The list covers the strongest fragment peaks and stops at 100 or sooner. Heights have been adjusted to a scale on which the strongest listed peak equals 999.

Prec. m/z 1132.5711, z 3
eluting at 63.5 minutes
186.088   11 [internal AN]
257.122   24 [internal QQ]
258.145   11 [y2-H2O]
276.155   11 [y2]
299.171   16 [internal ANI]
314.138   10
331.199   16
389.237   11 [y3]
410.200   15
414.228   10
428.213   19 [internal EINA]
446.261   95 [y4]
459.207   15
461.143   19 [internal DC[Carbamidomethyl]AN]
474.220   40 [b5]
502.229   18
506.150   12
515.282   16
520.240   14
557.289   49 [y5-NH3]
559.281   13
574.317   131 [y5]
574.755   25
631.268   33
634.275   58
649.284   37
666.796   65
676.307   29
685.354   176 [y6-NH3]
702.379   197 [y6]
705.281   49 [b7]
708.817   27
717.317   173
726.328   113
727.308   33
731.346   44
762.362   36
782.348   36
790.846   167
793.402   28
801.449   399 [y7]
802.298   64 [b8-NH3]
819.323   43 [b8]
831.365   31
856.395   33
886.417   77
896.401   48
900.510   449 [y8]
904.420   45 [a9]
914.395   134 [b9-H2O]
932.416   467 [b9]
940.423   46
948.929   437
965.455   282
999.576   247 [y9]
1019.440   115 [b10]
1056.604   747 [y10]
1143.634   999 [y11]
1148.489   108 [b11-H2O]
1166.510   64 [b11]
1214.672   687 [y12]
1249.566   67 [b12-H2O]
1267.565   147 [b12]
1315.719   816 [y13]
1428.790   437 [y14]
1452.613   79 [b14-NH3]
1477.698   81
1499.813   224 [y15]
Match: TSGLDC[Carbamidomethyl]ANISFTTTEINAALTASGVVVQQGLEK (99%)
Chemical formula: C144H239N39O53S; Theoretical neutral mass: 3394.6926 Da; Error: -0.3 ppm; Intensity explained: 78%; Backbone bonds with an ion: 21 of 32; Source protein: Alpha-glucan water dikinase-like N-terminal Ig-like domain-containing protein (PPAR00522_LOCUS14156, A0A7S0V7M8); Residues: 134-166; Observed mass: 3394.691 Da

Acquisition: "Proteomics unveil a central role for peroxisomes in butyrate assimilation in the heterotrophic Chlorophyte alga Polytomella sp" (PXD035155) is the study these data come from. Organism: Polytomella sp. SAG 198.80. Sample conditions: strain: SAG 198.80; material: cells; medium: HAP medium with acetate (1 gC/L); time: exponential growth phase. Digestion protease: trypsin. Data acquired on Q Exactive HF.